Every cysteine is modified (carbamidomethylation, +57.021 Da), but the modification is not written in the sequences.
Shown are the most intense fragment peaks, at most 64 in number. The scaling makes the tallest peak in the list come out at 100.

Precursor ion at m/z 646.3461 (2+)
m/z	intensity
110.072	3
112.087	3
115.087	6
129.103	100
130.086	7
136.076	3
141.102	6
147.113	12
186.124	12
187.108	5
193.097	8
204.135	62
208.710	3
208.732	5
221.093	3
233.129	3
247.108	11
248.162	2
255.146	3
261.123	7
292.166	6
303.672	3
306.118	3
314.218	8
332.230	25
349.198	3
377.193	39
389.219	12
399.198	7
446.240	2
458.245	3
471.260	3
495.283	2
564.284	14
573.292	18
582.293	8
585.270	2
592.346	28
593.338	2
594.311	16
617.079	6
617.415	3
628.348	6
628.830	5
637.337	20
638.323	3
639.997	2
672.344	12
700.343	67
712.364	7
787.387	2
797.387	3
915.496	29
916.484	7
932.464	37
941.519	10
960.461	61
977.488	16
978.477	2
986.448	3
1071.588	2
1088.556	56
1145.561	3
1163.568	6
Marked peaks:
m/z 147.113: y1 +K
m/z 204.135: y2 +G
m/z 332.230: y3 +K
m/z 592.346: y5 +PY
m/z 915.496: y8 +PPE
m/z 1071.588: y9 +R
m/z 221.093: b2 +GY
m/z 377.193: b3 +R
m/z 700.343: b6 +PPE
m/z 797.387: b7 +P
m/z 399.198: b7^2
m/z 960.461: b8 +Y
m/z 1088.556: b9 +K
m/z 573.292: b10^2 +G
m/z 129.103: y1-H2O
m/z 130.086: y1-NH3
m/z 186.124: y2-H2O
m/z 187.108: y2-NH3
m/z 314.218: y3-H2O
m/z 564.284: b10-H2O^2
m/z 193.097: a2
m/z 349.198: a3
m/z 672.344: a6
m/z 932.464: a8
m/z 637.337: p-H2O^2
m/z 233.129: int(PY-CO)
m/z 261.123: int(PY)
m/z 292.166: int(YK)
m/z 389.219: int(PYK)
m/z 446.240: int(PYKG)
m/z 712.364: int(PPEPYK)
m/z 112.087: immonium R-NH3
m/z 136.076: immonium Y
Peptide call: GYRPPEPYKGK, very strong, 99%
Mods: none | Elemental formula: C60H90N16O16 | Calculated monoisotopic mass: 1290.6721 Da | Precursor error: +4.3 ppm | Matched intensity: 82% | Backbone bonds with an ion: 7 of 10

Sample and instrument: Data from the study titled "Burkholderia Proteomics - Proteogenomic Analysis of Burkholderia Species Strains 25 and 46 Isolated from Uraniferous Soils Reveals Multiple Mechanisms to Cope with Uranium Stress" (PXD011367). Derived from Burkholderia sp. H5.7(2011). Sample details: strain: SRS-46; genome: SAMN08567954; material: cells; treatment: uranyl nitrate; dose: 1000 µM uranium; time: 1 day; medium: 4 M medium with 0.04% yeast extract. The digestion used trypsin. The spectra were recorded on Q Exactive.